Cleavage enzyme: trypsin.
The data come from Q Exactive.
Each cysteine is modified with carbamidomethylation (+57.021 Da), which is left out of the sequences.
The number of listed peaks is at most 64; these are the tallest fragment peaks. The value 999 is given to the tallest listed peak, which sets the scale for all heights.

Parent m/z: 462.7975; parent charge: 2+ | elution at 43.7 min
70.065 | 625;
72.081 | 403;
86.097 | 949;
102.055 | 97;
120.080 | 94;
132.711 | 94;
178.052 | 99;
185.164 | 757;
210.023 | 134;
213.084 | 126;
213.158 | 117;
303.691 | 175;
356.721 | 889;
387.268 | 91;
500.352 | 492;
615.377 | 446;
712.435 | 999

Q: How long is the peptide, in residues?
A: The peptide is 8 residues long.

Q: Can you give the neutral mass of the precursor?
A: It comes to 923.580 Da, via (m/z − 1.00728) × 2.

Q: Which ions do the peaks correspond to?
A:
y3 387.268
y4 500.352
y5 615.377
y6 712.435
y6²⁺ 356.721
b2 213.158
a2 185.164
PD internal 213.084
imm P 70.065
imm V 72.081
imm L/I 86.097

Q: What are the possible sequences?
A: LVPDLLVR (confident)

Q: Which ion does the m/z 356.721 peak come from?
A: Ion y6²⁺ is the peak at m/z 356.721: the last 6 residues (PDLLVR), charge 2+.

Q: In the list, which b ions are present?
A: b2.

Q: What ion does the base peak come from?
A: m/z 712.435 is identified as y6, representing the last 6 residues (PDLLVR), charge 1+.

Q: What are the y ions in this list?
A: y3, y4, y5 and y6.